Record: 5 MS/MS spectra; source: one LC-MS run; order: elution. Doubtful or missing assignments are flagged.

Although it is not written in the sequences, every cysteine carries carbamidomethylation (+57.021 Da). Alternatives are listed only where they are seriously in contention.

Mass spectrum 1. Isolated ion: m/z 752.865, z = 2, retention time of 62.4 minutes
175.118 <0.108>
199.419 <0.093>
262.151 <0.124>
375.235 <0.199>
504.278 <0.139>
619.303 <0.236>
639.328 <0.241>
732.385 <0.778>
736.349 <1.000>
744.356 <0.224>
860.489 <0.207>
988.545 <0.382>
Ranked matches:
  ASDNEQKLDELSR | 0.99
Elemental formula: C60H101N19O26
Theoretical neutral mass: 1503.7165 Da
Backbone bonds with an ion: 8 of 12
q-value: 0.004
Peak identities: y1 at 175.12; y2 at 262.15; y3 at 375.24; y4 at 504.28; y5 at 619.30; y6 at 732.39; p-NH3²⁺ at 744.36; y7 at 860.49; y8 at 988.55

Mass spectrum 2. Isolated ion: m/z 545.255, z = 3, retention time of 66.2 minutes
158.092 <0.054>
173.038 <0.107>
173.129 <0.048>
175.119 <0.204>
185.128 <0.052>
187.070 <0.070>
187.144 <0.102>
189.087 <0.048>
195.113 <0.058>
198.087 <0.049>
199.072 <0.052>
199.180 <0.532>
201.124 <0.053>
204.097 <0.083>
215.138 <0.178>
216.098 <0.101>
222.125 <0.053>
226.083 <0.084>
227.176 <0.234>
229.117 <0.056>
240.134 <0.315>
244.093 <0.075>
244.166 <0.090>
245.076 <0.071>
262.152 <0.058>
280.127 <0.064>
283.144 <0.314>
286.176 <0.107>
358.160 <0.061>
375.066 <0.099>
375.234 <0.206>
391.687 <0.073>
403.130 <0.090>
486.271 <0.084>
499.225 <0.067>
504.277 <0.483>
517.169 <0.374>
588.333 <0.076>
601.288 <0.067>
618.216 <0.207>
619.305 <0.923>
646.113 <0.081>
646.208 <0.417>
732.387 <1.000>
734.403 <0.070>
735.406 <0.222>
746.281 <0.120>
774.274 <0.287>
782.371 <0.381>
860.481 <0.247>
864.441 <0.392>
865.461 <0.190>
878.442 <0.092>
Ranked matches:
  M[+15.9949]ASD[-18.0106]NEQKLDELSR | 0.35
  M[+15.9949]AS[-18.0106]DNEQKLDELSR | 0.25
  M[+15.9949]ASDNE[-18.0106]QKLDELSR | 0.25
Too few site-determining ions to place the modification firmly.
Peak identities under the best match: y1-NH3 at 158.09; internal LS-CO at 173.13; y1 at 175.12; internal LS at 201.12; internal NE-CO at 216.10; internal NE-H2O at 226.08; internal LD at 229.12; internal NE at 244.09; internal DE at 245.08; y2 at 262.15; internal LDE at 358.16; y3 at 375.23; b4 at 403.13; y4-H2O at 486.27; b9-H2O²⁺ at 499.23; y4 at 504.28; b5 at 517.17; y5-H2O at 601.29; a6 at 618.22; y5 at 619.31; b6 at 646.21; y6 at 732.39; a7 at 746.28; b7 at 774.27; y7 at 860.48

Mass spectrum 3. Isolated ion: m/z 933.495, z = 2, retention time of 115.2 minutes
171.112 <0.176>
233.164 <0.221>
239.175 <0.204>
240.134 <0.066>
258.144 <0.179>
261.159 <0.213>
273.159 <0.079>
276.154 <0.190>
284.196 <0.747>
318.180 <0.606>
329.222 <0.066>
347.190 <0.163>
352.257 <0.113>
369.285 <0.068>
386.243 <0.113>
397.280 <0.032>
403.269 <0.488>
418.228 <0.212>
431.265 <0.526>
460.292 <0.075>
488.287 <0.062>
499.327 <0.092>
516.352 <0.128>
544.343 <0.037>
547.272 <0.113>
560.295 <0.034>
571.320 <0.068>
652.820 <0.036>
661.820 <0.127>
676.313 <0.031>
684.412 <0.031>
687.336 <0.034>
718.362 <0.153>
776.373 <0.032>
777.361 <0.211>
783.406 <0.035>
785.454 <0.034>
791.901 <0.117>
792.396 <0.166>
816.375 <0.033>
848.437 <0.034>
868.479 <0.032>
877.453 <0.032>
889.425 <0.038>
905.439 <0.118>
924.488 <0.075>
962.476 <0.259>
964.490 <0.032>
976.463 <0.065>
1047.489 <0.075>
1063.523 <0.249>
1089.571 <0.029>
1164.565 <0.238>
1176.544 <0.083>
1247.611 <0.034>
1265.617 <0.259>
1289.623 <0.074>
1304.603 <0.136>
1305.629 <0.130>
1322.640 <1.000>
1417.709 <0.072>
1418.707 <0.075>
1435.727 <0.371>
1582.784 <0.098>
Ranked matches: not identified

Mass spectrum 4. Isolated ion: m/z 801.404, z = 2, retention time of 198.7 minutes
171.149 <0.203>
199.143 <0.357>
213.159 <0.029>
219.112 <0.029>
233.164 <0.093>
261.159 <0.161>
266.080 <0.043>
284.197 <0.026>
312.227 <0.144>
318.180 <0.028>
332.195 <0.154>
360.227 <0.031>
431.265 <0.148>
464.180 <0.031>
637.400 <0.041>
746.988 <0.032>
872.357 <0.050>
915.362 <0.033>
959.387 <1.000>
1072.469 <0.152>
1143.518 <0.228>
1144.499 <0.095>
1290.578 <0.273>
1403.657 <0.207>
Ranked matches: none found

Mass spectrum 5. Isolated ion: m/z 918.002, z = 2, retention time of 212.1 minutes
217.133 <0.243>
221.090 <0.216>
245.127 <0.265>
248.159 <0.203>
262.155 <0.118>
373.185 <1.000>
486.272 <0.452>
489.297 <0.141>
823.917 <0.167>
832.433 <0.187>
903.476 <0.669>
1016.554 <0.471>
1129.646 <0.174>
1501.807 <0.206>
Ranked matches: unknown

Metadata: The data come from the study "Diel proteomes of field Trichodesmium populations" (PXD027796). Experimental condition: organism: Trichodesmium; material: colonies of mixed morphology; setting: open ocean surface, subtropical Atlantic; extract: SDS protein extract, tryptic digest. Protease: trypsin. Recorded on Q Exactive HF.